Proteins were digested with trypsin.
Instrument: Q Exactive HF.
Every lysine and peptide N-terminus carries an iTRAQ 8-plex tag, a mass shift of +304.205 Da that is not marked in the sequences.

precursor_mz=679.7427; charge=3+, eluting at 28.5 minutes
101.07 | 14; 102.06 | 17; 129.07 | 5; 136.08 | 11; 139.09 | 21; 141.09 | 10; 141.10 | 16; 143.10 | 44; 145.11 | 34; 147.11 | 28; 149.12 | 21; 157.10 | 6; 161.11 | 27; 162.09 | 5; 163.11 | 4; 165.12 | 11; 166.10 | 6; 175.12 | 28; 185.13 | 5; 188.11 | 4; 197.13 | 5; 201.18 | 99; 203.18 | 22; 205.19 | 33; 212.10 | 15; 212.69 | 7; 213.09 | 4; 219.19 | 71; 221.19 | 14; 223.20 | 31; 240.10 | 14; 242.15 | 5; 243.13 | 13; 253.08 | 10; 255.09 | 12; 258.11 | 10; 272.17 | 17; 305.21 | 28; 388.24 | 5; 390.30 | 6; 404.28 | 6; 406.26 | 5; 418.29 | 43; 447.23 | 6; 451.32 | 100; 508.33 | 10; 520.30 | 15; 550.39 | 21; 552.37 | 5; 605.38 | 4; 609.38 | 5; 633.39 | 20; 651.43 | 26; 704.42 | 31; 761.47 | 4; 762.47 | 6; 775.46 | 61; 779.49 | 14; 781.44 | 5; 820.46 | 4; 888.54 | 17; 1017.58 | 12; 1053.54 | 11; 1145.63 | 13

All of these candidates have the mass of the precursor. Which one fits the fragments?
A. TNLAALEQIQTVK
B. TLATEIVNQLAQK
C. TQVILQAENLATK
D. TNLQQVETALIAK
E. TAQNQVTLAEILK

Pick A, TNLAALEQIQTVK. Count of matched b and y ions: 12 for A, 4 for B, 4 for C, 4 for D and 2 for E.

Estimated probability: 99%
Assigned peaks: 451.32 y1, 550.39 y2, 651.43 y3, 779.49 y4, 406.26 b1, 520.30 b2, 633.39 b3, 704.42 b4, 775.46 b5, 888.54 b6, 1017.58 b7, 1145.63 b8, 761.47 y4-H2O, 762.47 y4-NH3, 605.38 a3, 101.07 imm Q, 102.06 imm E, 305.21 tag ion